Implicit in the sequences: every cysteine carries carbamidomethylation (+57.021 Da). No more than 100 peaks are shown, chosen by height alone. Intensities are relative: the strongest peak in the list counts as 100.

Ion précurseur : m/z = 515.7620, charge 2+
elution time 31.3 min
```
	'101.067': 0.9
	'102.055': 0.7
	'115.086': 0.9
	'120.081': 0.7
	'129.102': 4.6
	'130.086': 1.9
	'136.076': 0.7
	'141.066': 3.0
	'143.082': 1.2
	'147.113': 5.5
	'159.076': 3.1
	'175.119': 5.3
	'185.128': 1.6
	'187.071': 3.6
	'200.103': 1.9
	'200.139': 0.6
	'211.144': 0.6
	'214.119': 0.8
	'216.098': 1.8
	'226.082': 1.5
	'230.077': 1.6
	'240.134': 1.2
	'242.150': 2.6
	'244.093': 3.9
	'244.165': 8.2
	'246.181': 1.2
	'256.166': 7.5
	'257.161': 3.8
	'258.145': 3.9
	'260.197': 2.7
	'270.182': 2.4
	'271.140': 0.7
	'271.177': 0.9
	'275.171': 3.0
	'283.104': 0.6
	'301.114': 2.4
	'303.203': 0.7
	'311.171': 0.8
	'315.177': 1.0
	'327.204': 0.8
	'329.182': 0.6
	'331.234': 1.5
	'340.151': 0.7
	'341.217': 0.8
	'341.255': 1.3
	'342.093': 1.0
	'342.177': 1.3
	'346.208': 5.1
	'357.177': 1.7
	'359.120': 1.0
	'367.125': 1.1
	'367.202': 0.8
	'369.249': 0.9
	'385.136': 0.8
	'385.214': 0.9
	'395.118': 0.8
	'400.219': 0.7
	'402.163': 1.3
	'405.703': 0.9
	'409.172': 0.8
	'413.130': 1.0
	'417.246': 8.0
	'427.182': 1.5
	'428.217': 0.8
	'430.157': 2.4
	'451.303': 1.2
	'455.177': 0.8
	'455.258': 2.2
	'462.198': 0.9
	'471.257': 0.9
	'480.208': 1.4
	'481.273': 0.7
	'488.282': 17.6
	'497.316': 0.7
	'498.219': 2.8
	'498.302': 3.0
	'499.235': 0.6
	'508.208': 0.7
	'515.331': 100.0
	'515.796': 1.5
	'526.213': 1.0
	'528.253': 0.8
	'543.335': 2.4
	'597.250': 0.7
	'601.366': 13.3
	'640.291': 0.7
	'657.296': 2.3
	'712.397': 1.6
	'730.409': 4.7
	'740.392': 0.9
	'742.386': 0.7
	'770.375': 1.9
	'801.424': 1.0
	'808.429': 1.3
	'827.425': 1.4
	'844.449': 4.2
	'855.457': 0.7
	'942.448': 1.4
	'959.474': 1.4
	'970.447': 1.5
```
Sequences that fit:
- ADNELAAAQK	99%
Share of listed intensity explained: 42% | Cleavages seen: 9 of 9 | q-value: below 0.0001 | Precursor neutral mass: 1029.509 Da | Stretches of unproven order: none
Ion assignments: {"102.055": "imm. E", "115.086": "internal-AA-CO", "129.102": "y1-H2O", "130.086": "y1-NH3", "143.082": "internal-AA", "147.113": "y1", "159.076": "a2", "185.128": "internal-LA", "187.071": "b2", "200.103": "internal-AQ", "214.119": "internal-AAA", "216.098": "internal-NE-CO", "226.082": "internal-NE-H2O", "230.077": "internal-DN", "244.093": "internal-NE", "256.166": "internal-LAA", "257.161": "y2-H2O", "258.145": "y2-NH3", "271.140": "internal-AAQ", "275.171": "y2", "283.104": "b3-H2O", "301.114": "b3", "327.204": "internal-LAAA", "329.182": "y3-NH3", "342.177": "internal-AAAQ", "346.208": "y3", "357.177": "internal-NEL", "359.120": "internal-DNE", "400.219": "y4-NH3", "402.163": "a4", "413.130": "b4-NH3", "417.246": "y4", "428.217": "internal-NELA", "430.157": "b4", "471.257": "y5-NH3", "488.282": "y5", "526.213": "b5-NH3", "597.250": "b6-NH3", "601.366": "y6", "712.397": "y7-H2O", "730.409": "y7", "827.425": "y8-NH3", "844.449": "y8", "942.448": "y9-NH3", "959.474": "y9"}

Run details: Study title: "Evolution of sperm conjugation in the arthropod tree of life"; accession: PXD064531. The proteins underwent trypsin digestion. Instrument = Orbitrap Fusion Lumos.